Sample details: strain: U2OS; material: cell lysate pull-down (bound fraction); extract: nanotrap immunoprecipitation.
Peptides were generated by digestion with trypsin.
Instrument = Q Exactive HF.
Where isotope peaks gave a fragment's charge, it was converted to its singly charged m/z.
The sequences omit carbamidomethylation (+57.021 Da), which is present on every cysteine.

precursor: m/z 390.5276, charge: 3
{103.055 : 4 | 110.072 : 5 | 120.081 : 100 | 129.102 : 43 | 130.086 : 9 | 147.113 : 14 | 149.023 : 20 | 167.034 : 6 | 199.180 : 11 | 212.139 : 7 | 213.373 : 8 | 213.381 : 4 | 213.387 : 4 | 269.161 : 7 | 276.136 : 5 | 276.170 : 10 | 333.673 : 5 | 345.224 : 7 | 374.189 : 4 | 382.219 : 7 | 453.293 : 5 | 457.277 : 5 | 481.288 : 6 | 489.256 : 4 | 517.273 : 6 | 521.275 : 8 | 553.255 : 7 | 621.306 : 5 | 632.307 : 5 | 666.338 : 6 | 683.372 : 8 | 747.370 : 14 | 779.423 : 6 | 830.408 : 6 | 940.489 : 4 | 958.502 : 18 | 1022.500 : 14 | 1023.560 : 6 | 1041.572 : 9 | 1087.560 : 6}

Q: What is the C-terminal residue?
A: Lysine [K].

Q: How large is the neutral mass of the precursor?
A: 1168.561 Da [(m/z − 1.00728) × 3].

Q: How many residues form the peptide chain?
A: 9 residues in total.

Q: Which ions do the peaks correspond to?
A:
y1 147.113
y4 521.275
y6 747.370
y6²⁺ 374.189
y8 1022.500
b2 276.170
y1-H2O 129.102
y1-NH3 130.086
y4-CH4SO 457.277
y5-H2O 632.307
y6-CH4SO 683.372
y7-CH4SO 830.408
y8-CH4SO 958.502
int. KM(ox) 276.136
F immonium 120.081

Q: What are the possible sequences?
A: FKM(ox)PEM(ox)NIK, secure

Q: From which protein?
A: Neuroblast differentiation-associated protein AHNAK (AHNAK, Q09666), residues 806 to 814.